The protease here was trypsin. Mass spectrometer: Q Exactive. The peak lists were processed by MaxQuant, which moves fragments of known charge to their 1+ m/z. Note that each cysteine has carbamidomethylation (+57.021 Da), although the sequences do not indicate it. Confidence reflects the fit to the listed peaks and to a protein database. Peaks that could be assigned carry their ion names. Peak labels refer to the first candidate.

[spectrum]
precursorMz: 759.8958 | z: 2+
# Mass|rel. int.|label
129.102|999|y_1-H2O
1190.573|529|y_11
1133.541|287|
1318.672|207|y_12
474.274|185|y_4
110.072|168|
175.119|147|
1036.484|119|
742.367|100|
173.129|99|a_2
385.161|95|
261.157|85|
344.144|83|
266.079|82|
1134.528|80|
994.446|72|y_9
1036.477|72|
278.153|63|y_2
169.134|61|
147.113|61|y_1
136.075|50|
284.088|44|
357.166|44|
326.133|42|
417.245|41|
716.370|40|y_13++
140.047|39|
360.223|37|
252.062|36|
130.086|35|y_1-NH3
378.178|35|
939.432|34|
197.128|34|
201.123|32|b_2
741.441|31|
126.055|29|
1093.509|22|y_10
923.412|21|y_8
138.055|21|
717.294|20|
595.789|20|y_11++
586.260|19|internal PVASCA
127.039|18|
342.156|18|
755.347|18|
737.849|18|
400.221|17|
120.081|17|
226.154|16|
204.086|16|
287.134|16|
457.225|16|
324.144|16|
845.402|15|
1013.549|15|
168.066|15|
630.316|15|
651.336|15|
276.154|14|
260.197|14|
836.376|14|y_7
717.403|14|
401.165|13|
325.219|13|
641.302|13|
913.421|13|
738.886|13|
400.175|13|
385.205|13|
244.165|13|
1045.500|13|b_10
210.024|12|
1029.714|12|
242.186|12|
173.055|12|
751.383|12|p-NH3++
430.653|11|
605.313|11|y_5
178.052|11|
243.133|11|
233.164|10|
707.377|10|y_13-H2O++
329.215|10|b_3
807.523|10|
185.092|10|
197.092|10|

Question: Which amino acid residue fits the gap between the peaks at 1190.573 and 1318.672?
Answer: Between the peaks lies a gap of 128.099, matching lysine (K), for which the residue mass is 128.095.

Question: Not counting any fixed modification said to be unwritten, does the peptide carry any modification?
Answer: No reportable modification.

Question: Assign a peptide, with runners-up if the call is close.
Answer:
- SIKPVASCAMPVMK (firm)

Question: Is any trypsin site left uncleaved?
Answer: There are none.

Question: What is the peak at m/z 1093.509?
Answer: The peak at m/z 1093.509 is the ion y_10, which here means the last 10 residues (VASCAMPVMK), charge 1+.

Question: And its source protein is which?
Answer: NADH-ubiquinone oxidoreductase 75 kDa subunit, mitochondrial (NEMVEDRAFT_v1g226219, A7RI03), residues 89 to 102.